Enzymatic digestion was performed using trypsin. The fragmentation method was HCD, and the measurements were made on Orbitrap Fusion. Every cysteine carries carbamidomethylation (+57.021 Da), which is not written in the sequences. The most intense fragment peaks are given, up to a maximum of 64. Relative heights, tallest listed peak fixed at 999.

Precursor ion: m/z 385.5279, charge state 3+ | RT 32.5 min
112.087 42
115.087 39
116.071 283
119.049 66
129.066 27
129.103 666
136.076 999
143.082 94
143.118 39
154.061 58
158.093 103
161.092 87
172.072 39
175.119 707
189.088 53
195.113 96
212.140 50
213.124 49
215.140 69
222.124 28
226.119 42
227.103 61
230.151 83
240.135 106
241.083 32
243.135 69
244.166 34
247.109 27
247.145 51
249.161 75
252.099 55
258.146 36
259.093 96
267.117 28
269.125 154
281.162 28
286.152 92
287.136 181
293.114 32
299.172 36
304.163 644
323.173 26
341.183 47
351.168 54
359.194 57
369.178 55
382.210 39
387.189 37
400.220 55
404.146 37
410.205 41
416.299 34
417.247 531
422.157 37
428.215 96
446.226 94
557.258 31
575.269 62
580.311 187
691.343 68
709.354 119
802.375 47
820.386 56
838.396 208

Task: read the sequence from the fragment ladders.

Precursor m/z 385.5279, charge 3+, neutral mass 1153.562 Da.

y ladder, read from the C-terminal end, beginning with water plus a proton (19.018):
y1 175.119: +156.101 = R
y2 304.163: +129.044 = E
y3 417.247: +113.084 = L/I
y4 580.311: +163.064 = Y
y5 709.354: +129.043 = E
y6 838.396: +129.042 = E
Mass difference, last y ion to MH+: 316.17 = a gap that this step does not resolve

b-ion ladder, read starting at the N-terminus, from a single proton (1.007):
b2 189.088: +188.081 = a gap, perhaps G + M, or S + T
b4 446.226: +257.138 = a gap, perhaps E + K, or R + T
b5 575.269: +129.043 = E

Joining the ladders at b 189.088 and y 838.396: 128.09 = K

Sequence with mass gaps: (188.081 Da)KEEYLER. Read L as L or I.

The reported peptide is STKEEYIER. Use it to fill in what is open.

188.081 = ST (calculated 188.080)
The peptide's calculated mass is 1153.562 Da.

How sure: 0.99
Annotated peaks: y(1) at 175.119 | y(2) at 304.163 | y(3) at 417.247 | y(4) at 580.311 | y(5) at 709.354 | y(6) at 838.396 | b(2) at 189.088 | b(4) at 446.226 | b(5) at 575.269 | y(1)-NH3 at 158.093 | y(2)-H2O at 286.152 | y(2)-NH3 at 287.136 | y(3)-NH3 at 400.220 | y(5)-H2O at 691.343 | y(6)-H2O at 820.386 | b(3)-H2O at 299.172 | b(4)-H2O at 428.215 | b(5)-H2O at 557.258 | a(2) at 161.092 | internal-TK-H2O at 212.140 | internal-IE-CO at 215.140 | internal-TK at 230.151 | internal-KE-H2O at 240.135 | internal-EE-H2O at 241.083 | internal-IE at 243.135 | internal-KE at 258.146 | internal-EE at 259.093 | internal-EY at 293.114 | internal-TKE-H2O at 341.183 | internal-TKE at 359.194 | internal-KEE-H2O at 369.178 | internal-KEE at 387.189 | internal-EEY-H2O at 404.146 | internal-EEY at 422.157 | imm(R-NH3) at 112.087 | imm(Y) at 136.076